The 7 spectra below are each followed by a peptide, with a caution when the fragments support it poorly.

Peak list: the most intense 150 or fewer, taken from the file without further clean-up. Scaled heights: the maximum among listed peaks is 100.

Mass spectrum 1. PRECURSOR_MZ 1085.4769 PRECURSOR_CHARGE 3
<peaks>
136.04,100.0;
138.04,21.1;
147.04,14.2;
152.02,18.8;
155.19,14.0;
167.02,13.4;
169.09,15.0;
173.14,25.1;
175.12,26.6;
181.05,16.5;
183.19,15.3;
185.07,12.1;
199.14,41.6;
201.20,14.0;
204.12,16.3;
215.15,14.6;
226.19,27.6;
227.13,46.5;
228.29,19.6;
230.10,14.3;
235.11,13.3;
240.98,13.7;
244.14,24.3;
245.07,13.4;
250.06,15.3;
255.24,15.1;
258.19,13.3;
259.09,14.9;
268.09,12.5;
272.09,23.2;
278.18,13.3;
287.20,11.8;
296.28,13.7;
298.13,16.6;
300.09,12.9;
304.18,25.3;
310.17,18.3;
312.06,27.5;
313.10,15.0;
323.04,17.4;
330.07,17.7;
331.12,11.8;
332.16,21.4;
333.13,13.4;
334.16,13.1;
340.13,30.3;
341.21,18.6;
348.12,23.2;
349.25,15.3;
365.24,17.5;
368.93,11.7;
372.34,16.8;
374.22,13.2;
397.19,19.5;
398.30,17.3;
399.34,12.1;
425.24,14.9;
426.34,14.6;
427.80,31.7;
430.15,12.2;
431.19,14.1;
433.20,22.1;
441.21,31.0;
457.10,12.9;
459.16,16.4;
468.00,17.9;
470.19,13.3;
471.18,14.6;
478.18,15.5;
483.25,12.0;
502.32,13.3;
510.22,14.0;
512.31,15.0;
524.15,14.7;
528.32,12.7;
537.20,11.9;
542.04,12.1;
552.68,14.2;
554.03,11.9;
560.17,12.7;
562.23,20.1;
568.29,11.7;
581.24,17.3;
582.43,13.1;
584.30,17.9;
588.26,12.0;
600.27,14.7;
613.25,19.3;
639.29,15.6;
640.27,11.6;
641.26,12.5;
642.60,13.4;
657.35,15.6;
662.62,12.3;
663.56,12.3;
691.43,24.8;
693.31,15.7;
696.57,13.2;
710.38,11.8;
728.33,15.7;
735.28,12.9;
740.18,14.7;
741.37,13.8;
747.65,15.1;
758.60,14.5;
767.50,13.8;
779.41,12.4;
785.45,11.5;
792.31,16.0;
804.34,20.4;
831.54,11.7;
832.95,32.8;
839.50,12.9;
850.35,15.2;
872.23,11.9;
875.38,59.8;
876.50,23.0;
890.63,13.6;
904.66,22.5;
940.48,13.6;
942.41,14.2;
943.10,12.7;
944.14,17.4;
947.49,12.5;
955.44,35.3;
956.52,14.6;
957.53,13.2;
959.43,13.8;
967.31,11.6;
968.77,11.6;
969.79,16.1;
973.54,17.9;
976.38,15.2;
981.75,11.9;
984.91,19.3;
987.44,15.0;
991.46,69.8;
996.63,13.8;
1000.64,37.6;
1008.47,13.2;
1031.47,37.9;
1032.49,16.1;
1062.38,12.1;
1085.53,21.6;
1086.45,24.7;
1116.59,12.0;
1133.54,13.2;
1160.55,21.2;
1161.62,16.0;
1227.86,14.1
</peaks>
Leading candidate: unassigned

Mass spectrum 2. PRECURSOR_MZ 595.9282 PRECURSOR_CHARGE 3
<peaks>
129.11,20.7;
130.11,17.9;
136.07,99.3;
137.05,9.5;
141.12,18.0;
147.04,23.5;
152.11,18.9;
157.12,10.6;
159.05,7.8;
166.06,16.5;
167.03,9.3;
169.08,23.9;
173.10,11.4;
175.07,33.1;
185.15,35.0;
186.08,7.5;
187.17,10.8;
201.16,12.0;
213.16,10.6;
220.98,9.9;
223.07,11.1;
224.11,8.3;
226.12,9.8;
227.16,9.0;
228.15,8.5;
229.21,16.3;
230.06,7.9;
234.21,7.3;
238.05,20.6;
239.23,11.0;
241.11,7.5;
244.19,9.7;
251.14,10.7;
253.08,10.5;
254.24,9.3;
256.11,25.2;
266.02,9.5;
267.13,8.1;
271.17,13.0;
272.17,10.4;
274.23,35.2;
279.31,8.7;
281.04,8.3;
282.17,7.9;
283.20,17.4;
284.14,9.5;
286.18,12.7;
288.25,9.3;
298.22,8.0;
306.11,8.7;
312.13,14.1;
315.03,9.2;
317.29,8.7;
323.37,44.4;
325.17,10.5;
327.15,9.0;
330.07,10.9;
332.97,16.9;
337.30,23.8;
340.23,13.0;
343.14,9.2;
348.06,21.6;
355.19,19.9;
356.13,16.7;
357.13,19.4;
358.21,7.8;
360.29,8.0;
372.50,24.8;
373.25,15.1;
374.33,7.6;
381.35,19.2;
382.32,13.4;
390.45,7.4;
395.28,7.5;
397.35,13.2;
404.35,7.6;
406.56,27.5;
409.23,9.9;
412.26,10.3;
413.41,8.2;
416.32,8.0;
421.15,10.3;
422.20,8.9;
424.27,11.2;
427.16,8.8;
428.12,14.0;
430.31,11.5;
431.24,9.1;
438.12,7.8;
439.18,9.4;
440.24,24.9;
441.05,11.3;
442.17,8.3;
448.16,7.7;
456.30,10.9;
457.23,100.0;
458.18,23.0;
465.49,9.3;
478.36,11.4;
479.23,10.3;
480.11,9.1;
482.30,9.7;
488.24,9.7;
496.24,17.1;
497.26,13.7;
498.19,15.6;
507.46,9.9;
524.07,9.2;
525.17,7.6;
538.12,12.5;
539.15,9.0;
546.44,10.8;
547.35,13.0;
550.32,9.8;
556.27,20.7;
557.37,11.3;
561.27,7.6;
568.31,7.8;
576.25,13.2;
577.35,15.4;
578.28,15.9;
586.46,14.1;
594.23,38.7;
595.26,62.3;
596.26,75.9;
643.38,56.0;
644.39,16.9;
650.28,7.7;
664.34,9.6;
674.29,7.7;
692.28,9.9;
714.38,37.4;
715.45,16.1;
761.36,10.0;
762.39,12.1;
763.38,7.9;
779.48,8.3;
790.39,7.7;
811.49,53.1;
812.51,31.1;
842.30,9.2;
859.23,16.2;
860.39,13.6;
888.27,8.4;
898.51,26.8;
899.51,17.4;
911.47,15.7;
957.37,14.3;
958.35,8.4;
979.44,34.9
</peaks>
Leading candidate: RNS(ph)SS(ph)PVSPASVPGQR (low) or RNSSS(ph)PVS(ph)PASVPGQR (very low) or RNSS(ph)S(ph)PVSPASVPGQR (very low) or RNS(ph)S(ph)SPVSPASVPGQR (very low)
Positional isomers that this scan does not fully resolve.
Source protein: Probable E3 ubiquitin-protein ligase IRF2BPL (Irf2bpl, Q8K3X4)
Ions assigned (top candidate): y1 +R = 175.07 | y3 +GQ = 360.29 | y4 +P = 457.23 | y5 +V = 556.27 | y6 +S = 643.38 | y7 +A = 714.38 | y8 +P = 811.49 | y9 +S = 898.51 | b2 +RN = 271.17 | b2 2+ = 136.07 | b3 +S(ph) = 438.12 | b4 +S = 525.17 | b6 2+ +S(ph)P = 395.28 | b7 +V = 888.27 | y1-H2O = 157.12 | y2-NH3 = 286.18 | b2-H2O = 253.08 | b3-NH3 = 421.15 | b4-H3PO4 = 427.16 | b7-H3PO4 = 790.39 | a1 = 129.11 | y4-H2O or b8-H3PO4 2+ = 439.18 | y4 isotope = 458.18 | y6 isotope = 644.39 | y7 isotope = 715.45 | y8 isotope = 812.51 | y9 isotope = 899.51

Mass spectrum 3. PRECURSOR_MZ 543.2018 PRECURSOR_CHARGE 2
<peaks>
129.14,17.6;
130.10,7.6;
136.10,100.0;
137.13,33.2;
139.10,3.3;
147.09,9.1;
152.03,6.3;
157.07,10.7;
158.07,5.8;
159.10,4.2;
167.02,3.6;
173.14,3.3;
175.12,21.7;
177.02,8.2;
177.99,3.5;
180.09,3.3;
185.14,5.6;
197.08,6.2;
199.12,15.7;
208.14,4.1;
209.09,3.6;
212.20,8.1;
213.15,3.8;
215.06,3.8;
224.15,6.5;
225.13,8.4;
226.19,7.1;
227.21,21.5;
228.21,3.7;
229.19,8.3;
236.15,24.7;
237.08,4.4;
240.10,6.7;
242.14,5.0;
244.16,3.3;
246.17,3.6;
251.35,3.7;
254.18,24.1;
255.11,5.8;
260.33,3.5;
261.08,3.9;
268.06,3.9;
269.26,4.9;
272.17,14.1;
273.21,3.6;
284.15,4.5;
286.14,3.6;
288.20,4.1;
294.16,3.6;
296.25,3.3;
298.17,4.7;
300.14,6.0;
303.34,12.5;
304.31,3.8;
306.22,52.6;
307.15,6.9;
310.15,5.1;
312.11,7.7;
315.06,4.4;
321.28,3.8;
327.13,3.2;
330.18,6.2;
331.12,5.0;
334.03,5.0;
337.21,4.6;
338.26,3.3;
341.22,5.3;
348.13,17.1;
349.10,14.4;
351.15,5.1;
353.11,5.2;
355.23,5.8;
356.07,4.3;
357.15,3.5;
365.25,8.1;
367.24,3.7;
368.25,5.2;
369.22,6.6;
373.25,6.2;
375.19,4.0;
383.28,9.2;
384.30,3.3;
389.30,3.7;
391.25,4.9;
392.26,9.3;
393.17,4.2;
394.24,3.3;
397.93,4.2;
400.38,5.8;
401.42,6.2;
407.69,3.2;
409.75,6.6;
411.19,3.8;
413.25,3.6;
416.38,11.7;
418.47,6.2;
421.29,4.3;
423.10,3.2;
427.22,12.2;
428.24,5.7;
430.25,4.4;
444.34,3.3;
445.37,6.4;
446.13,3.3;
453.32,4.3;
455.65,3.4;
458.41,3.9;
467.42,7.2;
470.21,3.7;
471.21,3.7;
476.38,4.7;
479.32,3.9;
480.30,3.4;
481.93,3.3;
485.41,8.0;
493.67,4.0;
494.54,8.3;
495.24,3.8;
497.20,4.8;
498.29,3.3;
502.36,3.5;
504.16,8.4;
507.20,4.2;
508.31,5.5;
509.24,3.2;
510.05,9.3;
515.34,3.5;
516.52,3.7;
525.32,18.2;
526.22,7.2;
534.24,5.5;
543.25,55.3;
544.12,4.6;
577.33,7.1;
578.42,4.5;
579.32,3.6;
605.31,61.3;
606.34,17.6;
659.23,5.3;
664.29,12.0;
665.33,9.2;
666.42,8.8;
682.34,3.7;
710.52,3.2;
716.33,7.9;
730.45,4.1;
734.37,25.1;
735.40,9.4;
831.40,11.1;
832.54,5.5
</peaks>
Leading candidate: SS(ph)PEPSDMR (medium) or S(ph)SPEPSDMR (very low)
Positional isomers that this scan does not fully resolve.
Source protein: Protein prune homolog 2 (Prune2, Q52KR3)
Ions assigned (top candidate): y1 +R = 175.12 | y2 +M = 306.22 | y3 +D = 421.29 | y5 +PS = 605.31 | y5 2+ = 303.34 | y6 +E = 734.37 | y7 +P = 831.40 | y7 2+ = 416.38 | y6-H2O = 716.33 | b2-H3PO4 = 157.07 | b3-H3PO4 = 254.18 | b4-H3PO4 = 383.28 | b7-H3PO4 = 682.34 | a2 = 227.21 | p-H3PO4 2+ = 494.54 | b4-H3PO4 isotope = 384.30 | y5 isotope = 606.34 | y6 isotope = 735.40 | y7 isotope = 832.54

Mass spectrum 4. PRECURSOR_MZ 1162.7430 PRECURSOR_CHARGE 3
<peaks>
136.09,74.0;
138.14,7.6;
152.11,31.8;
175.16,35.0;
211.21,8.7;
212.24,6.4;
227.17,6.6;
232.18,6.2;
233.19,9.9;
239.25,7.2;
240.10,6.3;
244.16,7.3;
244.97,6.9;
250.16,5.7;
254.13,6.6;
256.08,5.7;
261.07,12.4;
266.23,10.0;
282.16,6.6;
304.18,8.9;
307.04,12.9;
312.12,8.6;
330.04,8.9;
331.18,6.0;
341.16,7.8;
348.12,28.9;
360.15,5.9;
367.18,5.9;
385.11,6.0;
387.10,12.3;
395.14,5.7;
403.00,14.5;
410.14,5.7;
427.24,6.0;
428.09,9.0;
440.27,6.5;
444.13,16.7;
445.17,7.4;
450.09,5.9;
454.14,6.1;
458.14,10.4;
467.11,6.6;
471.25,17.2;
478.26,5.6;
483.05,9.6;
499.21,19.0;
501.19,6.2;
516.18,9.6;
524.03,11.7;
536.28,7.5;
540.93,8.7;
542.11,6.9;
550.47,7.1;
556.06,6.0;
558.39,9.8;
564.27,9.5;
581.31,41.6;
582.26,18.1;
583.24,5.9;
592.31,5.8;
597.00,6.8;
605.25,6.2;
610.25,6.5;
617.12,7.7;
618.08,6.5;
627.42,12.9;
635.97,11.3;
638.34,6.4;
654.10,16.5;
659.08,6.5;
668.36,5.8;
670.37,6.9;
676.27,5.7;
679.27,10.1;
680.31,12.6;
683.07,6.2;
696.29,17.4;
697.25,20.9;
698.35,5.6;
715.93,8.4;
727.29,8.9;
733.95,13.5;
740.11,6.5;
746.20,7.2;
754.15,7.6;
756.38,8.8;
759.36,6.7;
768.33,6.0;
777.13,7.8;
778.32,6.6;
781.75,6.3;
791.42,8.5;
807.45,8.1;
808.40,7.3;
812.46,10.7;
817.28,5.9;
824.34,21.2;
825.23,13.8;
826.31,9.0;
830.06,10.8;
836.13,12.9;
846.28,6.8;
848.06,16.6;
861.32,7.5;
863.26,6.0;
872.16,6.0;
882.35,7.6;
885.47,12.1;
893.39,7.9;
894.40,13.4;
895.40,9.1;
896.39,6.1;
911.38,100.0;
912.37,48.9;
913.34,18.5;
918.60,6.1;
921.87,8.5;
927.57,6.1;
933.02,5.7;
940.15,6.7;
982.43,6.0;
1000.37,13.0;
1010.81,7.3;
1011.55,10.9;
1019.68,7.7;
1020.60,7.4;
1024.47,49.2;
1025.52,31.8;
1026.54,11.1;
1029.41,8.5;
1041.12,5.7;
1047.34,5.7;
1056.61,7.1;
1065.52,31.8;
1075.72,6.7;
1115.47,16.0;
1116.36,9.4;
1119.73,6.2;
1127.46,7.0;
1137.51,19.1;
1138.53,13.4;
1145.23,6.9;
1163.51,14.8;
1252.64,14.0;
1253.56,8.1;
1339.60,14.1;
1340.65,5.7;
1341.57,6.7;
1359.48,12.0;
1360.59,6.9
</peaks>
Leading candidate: METHKEEDDEDS(ph)S(ph)TAS(ph)DSDLLSQDNYER (very low) or METHKEEDDEDS(ph)S(ph)T(ph)ASDSDLLSQDNYER (very low) or METHKEEDDEDS(ph)ST(ph)AS(ph)DSDLLSQDNYER (very low) or METHKEEDDEDSS(ph)T(ph)AS(ph)DSDLLSQDNYER (very low)
Positional isomers that this scan does not fully resolve.
Source protein: Transmembrane protein 104 (Tmem104, Q3TB48)
Ions assigned (top candidate): y1 +R = 175.16 | y2 +E = 304.18 | y4 +NY = 581.31 | y5 +D = 696.29 | y6 +Q = 824.34 | y7 +S = 911.38 | y8 +L = 1024.47 | y9 +L = 1137.51 | y10 +D = 1252.64 | y11 +S = 1339.60 | b2 +ME = 261.07 | b4 +TH = 499.21 | b6 +KE = 756.38 | b7 +E = 885.47 | b8 +D = 1000.37 | b9 +D = 1115.47 | b9 2+ = 558.39 | b11 +ED = 1359.48 | b11 2+ = 680.31 | y4-NH3 = 564.27 | y5-NH3 = 679.27 | y7-H2O = 893.39 | y7-NH3 = 894.40 | b5-NH3 = 610.25 | b8-H2O = 982.43 | b17-H2O 2+ = 1065.52 | a2 = 233.19 | immonium Y = 136.09 | y4 isotope = 582.26 | y6 isotope = 825.23 | y7-NH3 isotope = 895.40 | y7 isotope = 912.37 | y8 isotope = 1025.52 | b9 isotope = 1116.36 | y9 isotope = 1138.53 | y10 isotope = 1253.56 | y11 isotope = 1340.65 | b11 isotope = 1360.59

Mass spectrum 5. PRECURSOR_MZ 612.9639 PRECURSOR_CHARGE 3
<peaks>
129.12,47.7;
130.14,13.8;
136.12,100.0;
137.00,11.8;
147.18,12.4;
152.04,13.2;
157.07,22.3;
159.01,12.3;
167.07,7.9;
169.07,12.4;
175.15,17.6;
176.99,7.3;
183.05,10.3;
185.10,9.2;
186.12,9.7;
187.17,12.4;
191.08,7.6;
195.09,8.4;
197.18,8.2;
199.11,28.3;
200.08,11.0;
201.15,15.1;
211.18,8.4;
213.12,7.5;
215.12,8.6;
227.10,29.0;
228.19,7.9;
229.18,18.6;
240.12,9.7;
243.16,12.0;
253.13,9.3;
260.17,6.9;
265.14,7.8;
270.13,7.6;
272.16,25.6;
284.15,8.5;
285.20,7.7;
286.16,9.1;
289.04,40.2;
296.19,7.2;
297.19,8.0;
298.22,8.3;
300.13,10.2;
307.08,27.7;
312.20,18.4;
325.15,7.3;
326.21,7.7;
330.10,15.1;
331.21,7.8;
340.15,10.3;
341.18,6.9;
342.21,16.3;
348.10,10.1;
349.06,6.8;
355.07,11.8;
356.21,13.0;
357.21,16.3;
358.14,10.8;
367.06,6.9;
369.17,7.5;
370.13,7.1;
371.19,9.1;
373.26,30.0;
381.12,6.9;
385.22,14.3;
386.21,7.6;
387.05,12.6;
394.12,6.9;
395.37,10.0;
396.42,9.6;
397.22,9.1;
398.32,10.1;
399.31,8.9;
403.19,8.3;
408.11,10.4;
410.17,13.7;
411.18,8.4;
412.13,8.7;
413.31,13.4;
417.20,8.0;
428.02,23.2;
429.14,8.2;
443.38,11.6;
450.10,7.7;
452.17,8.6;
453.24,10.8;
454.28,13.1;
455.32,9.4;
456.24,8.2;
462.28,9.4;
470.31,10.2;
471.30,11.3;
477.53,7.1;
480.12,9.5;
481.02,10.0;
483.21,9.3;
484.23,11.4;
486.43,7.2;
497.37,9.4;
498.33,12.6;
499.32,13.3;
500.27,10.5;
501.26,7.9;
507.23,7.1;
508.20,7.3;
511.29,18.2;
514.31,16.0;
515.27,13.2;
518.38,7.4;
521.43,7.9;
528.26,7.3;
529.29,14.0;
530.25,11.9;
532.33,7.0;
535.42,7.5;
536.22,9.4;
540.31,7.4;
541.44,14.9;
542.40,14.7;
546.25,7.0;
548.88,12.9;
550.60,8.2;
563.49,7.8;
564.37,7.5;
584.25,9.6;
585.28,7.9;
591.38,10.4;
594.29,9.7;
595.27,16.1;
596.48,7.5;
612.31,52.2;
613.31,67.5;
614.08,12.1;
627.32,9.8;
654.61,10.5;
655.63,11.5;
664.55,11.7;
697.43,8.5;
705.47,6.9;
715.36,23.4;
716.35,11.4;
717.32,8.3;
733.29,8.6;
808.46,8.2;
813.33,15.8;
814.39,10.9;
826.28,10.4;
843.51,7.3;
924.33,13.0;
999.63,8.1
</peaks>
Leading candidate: GVDLLLEGVQGESS(ph)PTR (medium) or GVDLLLEGVQGES(ph)SPTR (very low)
Positional isomers that this scan does not fully resolve.
Source protein: Ribosomal protein S6 kinase delta-1 (Rps6kc1, Q8BLK9)
Ions assigned (top candidate): y1 +R = 175.15 | y3 +PT = 373.26 | y5 +SS(ph) = 627.32 | y7 +GE = 813.33 | y8 2+ +Q = 471.30 | b3 +GVD = 272.16 | b4 +L = 385.22 | b5 +L = 498.33 | b11 2+ = 541.44 | y3-NH3 = 356.21 | y5-H3PO4 = 529.29 | y5-H3PO4 2+ = 265.14 | y7-H3PO4 = 715.36 | y8-H3PO4 = 843.51 | b11-H2O 2+ = 532.33 | a2 = 129.12 | b2 or y1-H2O = 157.07 | y7-H3PO4 isotope = 716.35

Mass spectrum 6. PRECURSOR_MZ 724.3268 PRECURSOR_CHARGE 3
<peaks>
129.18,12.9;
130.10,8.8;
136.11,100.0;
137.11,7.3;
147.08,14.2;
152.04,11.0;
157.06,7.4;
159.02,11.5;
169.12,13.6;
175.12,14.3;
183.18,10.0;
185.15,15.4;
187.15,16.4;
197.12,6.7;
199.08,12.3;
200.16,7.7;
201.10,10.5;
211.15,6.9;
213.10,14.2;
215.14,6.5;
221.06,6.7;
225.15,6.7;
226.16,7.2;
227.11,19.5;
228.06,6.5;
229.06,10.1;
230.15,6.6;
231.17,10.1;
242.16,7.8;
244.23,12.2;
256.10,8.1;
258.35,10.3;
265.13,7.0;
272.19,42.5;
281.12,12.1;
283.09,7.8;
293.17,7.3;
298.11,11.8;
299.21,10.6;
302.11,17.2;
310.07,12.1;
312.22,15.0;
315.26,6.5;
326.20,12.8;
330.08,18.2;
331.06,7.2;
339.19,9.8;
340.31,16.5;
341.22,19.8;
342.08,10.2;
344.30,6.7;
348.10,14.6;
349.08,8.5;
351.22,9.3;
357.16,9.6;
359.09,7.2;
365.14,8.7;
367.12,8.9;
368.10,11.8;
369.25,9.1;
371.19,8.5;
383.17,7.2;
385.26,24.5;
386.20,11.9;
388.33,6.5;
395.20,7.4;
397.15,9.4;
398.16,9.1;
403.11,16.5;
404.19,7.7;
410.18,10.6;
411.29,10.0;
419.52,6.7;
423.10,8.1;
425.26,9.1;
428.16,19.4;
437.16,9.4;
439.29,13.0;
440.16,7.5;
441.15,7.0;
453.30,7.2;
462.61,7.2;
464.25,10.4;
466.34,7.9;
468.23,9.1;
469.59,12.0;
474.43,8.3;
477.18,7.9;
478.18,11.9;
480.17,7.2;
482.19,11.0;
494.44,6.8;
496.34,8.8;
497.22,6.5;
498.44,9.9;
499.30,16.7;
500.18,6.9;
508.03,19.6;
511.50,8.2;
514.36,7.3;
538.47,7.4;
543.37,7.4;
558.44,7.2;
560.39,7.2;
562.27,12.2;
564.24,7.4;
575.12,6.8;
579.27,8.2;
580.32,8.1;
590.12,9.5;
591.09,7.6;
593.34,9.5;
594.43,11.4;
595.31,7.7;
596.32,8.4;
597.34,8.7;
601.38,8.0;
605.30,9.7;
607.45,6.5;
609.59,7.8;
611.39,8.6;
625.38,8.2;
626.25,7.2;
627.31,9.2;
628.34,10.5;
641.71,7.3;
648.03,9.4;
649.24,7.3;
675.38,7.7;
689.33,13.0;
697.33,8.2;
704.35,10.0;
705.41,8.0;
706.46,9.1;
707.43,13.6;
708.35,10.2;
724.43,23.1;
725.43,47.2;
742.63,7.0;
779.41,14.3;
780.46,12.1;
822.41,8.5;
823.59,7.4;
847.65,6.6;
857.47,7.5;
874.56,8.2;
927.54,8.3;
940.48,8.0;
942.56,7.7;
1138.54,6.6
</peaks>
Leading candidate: LTPSPDIIVLS(ph)DNEASS(ph)PR (fairly high)
Source protein: Transcriptional repressor p66-beta (Gatad2b, Q8VHR5)
Ions assigned: y1 +R = 175.12 | y2 +P = 272.19 | y3 +S(ph) = 439.29 | y5 +AS = 597.34 | b2 +LT = 215.14 | b3 +P = 312.22 | b5 +SP = 496.34 | b6 +D = 611.39 | y3-H3PO4 = 341.22 | y4-H3PO4 = 428.16 | y5-H3PO4 = 499.30 | y6-H3PO4 = 628.34 | y8-H3PO4 = 857.47 | y12-H3PO4 2+ = 675.38 | b2-H2O = 197.12 | b6-H2O = 593.34 | a2 = 187.15 | y5-H3PO4 isotope = 500.18

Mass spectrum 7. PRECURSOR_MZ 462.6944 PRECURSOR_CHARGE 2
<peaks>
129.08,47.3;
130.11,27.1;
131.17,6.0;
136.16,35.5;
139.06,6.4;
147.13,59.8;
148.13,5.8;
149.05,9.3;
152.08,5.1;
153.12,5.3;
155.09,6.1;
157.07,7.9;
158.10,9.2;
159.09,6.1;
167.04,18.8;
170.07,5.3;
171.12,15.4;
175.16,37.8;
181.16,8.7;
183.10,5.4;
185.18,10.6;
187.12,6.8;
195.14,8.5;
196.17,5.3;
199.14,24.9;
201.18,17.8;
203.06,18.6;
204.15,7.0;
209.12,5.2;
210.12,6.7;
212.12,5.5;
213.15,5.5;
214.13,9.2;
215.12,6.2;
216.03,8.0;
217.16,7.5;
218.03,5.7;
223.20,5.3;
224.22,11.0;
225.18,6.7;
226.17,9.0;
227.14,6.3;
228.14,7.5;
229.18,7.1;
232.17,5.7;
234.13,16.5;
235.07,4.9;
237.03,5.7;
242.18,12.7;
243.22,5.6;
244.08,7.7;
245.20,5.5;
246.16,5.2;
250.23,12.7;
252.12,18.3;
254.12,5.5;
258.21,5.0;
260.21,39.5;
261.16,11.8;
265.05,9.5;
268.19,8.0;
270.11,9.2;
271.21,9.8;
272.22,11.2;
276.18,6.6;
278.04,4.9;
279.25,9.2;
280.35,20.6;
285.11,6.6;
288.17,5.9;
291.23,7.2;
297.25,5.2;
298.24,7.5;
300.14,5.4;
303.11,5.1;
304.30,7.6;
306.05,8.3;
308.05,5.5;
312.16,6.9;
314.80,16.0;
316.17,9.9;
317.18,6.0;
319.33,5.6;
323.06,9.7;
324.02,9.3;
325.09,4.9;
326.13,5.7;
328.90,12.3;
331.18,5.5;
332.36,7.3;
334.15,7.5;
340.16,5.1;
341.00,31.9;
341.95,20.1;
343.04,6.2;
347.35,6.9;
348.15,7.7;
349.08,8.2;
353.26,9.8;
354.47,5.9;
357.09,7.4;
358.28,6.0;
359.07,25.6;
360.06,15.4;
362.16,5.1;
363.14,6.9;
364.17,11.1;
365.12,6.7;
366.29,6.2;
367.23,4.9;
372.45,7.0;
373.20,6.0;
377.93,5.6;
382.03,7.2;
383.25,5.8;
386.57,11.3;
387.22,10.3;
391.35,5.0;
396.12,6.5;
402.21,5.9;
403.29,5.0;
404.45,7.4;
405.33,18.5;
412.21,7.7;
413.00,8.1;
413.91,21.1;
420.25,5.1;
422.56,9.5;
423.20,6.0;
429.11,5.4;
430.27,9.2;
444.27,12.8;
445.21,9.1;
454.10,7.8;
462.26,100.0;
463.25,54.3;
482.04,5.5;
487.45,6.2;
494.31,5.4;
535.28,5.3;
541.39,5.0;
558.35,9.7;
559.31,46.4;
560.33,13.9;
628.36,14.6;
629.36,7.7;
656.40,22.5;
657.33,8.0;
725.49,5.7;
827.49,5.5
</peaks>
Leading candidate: TS(ph)PTSHSK (fairly high)
Source protein: Telomere-associated protein RIF1 (Rif1, Q6PR54)
Ions assigned: y1 +K = 147.13 | y2 +S = 234.13 | y5 +TSH = 559.31 | y5 2+ = 280.35 | y6 +P = 656.40 | y1-H2O = 129.08 | b2-H3PO4 = 171.12 | b3-H3PO4 = 268.19 | b3-H2O = 348.15 | b7-H3PO4 2+ = 341.00 | p-H3PO4 2+ = 413.91 | y5 isotope = 560.33 | y6 isotope = 657.33

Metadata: The material is from Mus musculus. Acquired on Orbitrap Fusion Lumos. Low-resolution MS/MS; allow 0.5 m/z on fragment masses.